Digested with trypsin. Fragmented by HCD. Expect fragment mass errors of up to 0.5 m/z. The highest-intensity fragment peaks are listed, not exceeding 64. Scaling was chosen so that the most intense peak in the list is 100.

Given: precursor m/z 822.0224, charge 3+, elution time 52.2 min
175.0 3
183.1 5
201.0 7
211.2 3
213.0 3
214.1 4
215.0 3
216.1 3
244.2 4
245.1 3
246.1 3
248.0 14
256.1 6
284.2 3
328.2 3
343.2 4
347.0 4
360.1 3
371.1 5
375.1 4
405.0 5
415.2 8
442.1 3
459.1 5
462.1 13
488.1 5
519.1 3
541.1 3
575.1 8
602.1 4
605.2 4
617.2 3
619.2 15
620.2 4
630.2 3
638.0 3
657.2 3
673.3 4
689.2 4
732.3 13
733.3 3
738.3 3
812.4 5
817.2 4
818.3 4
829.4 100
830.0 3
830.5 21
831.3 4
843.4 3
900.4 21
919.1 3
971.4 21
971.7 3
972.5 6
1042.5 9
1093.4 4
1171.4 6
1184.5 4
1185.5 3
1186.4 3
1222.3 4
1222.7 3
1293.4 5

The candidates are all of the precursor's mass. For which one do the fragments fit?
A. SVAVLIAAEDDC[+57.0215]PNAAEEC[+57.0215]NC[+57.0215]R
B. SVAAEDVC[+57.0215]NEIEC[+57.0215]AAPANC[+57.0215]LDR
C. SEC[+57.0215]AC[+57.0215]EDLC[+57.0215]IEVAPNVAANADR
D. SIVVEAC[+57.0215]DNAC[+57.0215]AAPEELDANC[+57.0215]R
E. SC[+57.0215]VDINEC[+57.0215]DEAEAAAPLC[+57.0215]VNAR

Best fit: E
Matching b and y ions: 2 for A, 4 for B, 4 for C, 3 for D and 21 for E.

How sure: secure, 99%
What each peak is: y1 175.0 | y2 246.1 | y3 360.1 | y4 459.1 | y5 619.2 | y6 732.3 | y7 829.4 | y7++ 415.2 | y8 900.4 | y9 971.4 | y10 1042.5 | b2 248.0 | b3 347.0 | b4 462.1 | b5 575.1 | b6 689.2 | b9 1093.4 | b10 1222.3 | b11 1293.4 | y7-NH3 812.4 | y5 13C 620.2 | y6 13C 733.3